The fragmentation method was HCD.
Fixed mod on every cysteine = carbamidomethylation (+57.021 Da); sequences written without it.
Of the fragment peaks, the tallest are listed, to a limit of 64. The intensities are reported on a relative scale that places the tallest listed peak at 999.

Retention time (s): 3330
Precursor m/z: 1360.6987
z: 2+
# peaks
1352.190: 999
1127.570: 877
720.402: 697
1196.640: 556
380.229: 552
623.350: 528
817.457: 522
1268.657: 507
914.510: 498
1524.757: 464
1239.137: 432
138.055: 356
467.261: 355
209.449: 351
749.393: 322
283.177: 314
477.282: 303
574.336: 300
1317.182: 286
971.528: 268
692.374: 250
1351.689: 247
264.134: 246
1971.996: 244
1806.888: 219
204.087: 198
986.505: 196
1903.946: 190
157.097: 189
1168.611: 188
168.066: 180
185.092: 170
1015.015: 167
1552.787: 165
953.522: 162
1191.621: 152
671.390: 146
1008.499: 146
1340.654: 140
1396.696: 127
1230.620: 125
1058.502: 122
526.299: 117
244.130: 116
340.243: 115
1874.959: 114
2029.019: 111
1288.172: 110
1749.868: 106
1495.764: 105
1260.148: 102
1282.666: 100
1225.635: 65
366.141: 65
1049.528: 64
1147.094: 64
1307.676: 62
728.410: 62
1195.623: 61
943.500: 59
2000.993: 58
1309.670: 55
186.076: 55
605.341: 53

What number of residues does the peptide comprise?
The peptide is 28 residues long.

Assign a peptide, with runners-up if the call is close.
SPPGKPQGPPPQGGNQPQGPPPPPGKPQ (0.99)

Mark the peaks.
mz,ion
244.130,y2 +PQ
526.299,y5 +PGK
623.350,y6 +P
720.402,y7 +P
817.457,y8 +P
914.510,y9 +P
971.528,y10 +G
1196.640,y12 +PQ
1495.764,y15 +GNQ
1552.787,y16 +G
1874.959,y19 +PPQ
1971.996,y20 +P
986.505,y20(2+)
2029.019,y21 +G
1015.015,y21(2+)
1127.570,y23(2+) +PQ
1191.621,y24(2+) +K
1268.657,y26(2+) +PG
1317.182,y27(2+) +P
185.092,b2 +SP
467.261,b5 +PGK
692.374,b7 +PQ
749.393,b8 +G
943.500,b10 +PP
1168.611,b12 +PQ
1225.635,b13 +G
1396.696,b15 +GN
1524.757,b16 +Q
1749.868,b18 +PQ
1806.888,b19 +G
1903.946,b20 +P
2000.993,b21 +P
1049.528,b22(2+) +P
1239.137,b26(2+)
1307.676,y13-NH3
1260.148,y26-NH3(2+)
264.134,b3-H2O
1230.620,b26-NH3(2+)
157.097,a2
1351.689,parent-H2O(2+)
1352.190,parent-NH3(2+)
283.177,PGK internal
380.229,PPGK internal
477.282,PPGKP internal
574.336,PPPPGK internal
605.341,PPGKPQ internal